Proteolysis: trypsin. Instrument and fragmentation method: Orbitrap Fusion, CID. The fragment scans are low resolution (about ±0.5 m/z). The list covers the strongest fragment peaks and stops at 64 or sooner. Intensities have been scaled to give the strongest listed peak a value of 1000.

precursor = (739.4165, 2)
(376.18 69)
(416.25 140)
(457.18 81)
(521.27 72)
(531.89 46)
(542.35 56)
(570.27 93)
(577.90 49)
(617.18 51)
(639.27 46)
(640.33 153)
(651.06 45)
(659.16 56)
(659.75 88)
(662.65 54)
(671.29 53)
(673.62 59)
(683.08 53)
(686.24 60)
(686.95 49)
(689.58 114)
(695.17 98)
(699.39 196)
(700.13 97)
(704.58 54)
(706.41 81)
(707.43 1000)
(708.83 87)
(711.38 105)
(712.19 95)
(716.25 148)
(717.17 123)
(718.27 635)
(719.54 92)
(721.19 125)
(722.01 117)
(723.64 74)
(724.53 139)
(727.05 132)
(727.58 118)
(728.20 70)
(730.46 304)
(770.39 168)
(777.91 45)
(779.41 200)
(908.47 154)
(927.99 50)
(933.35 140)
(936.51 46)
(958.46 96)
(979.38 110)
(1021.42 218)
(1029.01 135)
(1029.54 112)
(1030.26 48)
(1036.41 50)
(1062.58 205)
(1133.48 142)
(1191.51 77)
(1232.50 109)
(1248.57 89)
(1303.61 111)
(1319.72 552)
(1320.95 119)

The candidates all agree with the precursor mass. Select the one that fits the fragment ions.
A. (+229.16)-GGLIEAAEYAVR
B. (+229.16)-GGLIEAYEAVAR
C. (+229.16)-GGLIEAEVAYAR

Pick B, (+229.16)-GGLIEAYEAVAR.

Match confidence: 0.99
Fragment annotation:
416.25  y4
457.18  b3
542.35  a4
570.27  b4
699.39  b5
730.46  precursor-H2O++
770.39  b6
779.41  y7
908.47  y8
933.35  b7
1021.42  y9
1062.58  b8
1133.48  b9
1191.51  y11
1232.50  b10
1303.61  b11